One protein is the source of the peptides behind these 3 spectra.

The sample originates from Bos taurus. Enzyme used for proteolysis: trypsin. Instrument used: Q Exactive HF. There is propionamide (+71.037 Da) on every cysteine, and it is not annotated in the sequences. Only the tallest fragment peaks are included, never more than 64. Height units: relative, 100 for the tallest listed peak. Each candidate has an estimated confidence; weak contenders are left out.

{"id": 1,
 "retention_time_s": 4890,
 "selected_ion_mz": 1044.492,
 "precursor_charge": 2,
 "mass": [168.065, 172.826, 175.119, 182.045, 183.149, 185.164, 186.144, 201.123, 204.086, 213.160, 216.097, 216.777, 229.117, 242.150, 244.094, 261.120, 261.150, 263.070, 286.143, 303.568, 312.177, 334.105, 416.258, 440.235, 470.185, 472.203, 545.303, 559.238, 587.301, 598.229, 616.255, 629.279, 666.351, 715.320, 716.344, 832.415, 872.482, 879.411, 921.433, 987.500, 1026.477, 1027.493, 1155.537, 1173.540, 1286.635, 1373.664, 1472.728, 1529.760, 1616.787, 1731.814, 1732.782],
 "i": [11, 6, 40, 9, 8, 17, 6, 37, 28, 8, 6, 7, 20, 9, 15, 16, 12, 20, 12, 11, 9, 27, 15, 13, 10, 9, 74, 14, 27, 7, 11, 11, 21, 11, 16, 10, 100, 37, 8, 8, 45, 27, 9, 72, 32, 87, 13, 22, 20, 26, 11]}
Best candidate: DLQDSGVSIFFYEFQHR
How sure: 99%
Runners-up: n/a
Fragment ions: 175.12 (y1), 201.12 (a2), 216.10 (int(QD-CO)), 229.12 (b2), 242.15 (int(LQ)), 244.09 (int(QD)), 312.18 (y2), 440.24 (y3), 472.20 (b4), 559.24 (b5), 587.30 (y4), 616.26 (b6), 715.32 (b7), 716.34 (y5), 879.41 (y6), 921.43 (y15-H2O 2+), 1026.48 (y7), 1155.54 (y8-H2O), 1173.54 (y8), 1286.64 (y9), 1373.66 (y10), 1472.73 (y11), 1529.76 (y12), 1616.79 (y13), 1731.81 (y14)

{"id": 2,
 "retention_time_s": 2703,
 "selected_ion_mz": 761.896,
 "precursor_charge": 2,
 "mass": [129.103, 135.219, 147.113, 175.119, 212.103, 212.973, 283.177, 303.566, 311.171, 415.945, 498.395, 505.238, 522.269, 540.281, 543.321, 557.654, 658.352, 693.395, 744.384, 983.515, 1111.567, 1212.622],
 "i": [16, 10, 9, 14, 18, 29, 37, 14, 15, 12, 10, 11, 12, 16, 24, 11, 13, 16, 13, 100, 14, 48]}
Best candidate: GPGVTQPEVDTPLGR
How sure: 99%
Runners-up: n/a
Fragment ions: 175.12 (y1), 212.10 (b3), 283.18 (a4), 311.17 (b4), 522.27 (b6-H2O), 540.28 (b6), 543.32 (y5), 658.35 (y6), 983.52 (y9), 1111.57 (y10), 1212.62 (y11)

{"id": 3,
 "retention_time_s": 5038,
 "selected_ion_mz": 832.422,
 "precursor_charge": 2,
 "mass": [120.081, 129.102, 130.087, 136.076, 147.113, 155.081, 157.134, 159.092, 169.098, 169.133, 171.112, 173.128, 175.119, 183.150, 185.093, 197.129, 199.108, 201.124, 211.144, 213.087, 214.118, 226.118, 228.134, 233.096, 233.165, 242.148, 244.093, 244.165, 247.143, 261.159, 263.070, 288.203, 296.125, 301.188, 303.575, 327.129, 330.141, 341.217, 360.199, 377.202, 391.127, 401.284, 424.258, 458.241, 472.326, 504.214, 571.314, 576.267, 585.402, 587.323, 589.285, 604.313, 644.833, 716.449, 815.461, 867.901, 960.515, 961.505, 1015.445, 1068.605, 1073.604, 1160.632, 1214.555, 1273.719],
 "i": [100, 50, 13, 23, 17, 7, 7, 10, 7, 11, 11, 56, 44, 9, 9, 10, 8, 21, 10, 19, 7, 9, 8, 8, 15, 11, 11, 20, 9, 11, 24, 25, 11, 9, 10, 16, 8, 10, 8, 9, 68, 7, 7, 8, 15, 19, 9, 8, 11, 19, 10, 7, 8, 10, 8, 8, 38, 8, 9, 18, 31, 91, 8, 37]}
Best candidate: M[+15.9949]DQLSLEDMLAILR
How sure: 99%
Runners-up: n/a
Fragment ions: 175.12 (y1), 263.07 (b2), 288.20 (y2), 327.13 (b3-CH4SO), 391.13 (b3), 401.28 (y3), 472.33 (y4), 504.21 (b4), 585.40 (y5), 716.45 (y6), 960.52 (y8), 1015.45 (b9-CH4SO), 1073.60 (y9), 1160.63 (y10), 1273.72 (y11)

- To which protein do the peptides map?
  Carboxylic ester hydrolase (CES3, F1MI11).

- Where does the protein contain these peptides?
  GPGVTQPEVDTPLGR (31-45), MDQLSLEDMLAILR (364-377), DLQDSGVSIFFYEFQHR (430-446).

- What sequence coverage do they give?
  They cover 46 of 573 residues (8%).